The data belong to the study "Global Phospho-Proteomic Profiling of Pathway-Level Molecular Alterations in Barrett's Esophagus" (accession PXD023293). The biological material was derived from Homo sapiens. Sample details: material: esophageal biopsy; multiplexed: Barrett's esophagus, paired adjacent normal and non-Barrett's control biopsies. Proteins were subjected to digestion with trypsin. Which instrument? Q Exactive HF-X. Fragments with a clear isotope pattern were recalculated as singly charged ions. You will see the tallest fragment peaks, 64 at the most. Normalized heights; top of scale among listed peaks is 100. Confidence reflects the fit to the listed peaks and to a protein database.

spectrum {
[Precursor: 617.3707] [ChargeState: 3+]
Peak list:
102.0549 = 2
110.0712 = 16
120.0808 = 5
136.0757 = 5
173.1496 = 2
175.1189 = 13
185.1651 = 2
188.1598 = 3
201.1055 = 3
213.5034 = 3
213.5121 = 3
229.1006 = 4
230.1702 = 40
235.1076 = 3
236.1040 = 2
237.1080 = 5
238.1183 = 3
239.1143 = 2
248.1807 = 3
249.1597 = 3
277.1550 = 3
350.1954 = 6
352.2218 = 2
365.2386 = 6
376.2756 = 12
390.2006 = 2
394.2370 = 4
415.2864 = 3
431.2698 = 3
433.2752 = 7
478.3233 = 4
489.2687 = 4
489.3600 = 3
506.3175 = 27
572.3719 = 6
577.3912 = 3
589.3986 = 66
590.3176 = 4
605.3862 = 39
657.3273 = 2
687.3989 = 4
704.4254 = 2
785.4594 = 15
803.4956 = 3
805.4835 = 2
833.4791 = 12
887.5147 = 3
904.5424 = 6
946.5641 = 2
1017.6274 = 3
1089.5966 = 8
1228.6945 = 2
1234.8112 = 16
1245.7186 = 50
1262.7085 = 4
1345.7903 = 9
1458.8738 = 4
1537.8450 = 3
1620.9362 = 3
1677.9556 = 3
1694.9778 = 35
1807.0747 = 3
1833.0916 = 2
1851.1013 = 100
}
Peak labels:
y1 +R	175.12
y3 +GK[TMT6plex]	589.40
y4 +D	704.43
y5 +V	803.50
y6 +T	904.54
y7 +L	1017.63
y9 +PM	1245.72
b2 +[TMT6plex]-YI	506.32
b3 +V	605.39
b5 +PM	833.48
b6 +L	946.56
y3-NH3	572.37
y4-NH3	687.40
y6-NH3	887.51
y9-NH3	1228.69
a1	365.24
a2	478.32
a3	577.39
a5	805.48
internal-PM-CO	201.11
internal-PM	229.10
internal-GK[TMT6plex]	415.29
internal-PMLTVD	657.33
imm Y	136.08
cleaved tag	230.17
Assignment: [TMT6plex]-YIVPMLTVDGK[TMT6plex]R
How sure: secure
Lower-ranked matches: none
PTMs: a TMT 6/10/11-plex tag on the N-terminus and a TMT 6/10/11-plex tag on K11
Calculated mass: 1849.0901 Da
Protein: Aldo-keto reductase family 1 member A1 (AKR1A1, P14550)
Position in protein: 298-309
Neutral mass: 1849.090 Da
Order taken from the database: Y1-I2, P4-M5, G10-K11